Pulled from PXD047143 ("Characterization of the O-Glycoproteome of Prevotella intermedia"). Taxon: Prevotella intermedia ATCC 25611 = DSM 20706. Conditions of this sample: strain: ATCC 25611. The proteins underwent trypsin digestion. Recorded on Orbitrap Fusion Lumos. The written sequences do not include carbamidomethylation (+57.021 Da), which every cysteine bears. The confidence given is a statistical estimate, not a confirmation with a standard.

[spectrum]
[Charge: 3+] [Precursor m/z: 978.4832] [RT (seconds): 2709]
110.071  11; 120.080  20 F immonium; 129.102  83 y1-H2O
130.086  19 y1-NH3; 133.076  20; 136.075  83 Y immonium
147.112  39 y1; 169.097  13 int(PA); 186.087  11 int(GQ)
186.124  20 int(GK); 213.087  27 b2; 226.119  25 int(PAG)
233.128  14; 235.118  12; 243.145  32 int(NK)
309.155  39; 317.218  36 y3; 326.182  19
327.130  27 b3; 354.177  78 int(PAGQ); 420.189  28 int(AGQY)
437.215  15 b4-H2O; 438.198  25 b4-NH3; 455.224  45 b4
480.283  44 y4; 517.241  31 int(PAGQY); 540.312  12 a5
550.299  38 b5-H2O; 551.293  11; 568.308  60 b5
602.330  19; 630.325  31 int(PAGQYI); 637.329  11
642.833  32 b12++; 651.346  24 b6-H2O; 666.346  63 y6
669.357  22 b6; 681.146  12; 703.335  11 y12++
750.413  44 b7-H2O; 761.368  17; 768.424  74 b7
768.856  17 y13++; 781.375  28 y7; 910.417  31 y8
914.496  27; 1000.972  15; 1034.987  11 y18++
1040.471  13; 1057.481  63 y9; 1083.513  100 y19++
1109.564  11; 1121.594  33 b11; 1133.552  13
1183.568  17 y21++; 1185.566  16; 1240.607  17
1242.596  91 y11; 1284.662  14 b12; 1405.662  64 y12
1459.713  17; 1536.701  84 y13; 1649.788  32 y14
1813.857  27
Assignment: [Delta:H(2)C(2)]-EGNKITVPAGQYIMYGKFEDGEYGIK
Reliability: highly likely
Close rivals: -
PTMs: an acetaldehyde adduct on the N-terminus; Calculated mass: 2932.4317 Da; Precursor mass error: -1.3 ppm; Intensity explained: 83%; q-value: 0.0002; Order not fixed by the main ion series: E1-G2, A9-Q11, G16-K17, G21-E22, G24-I25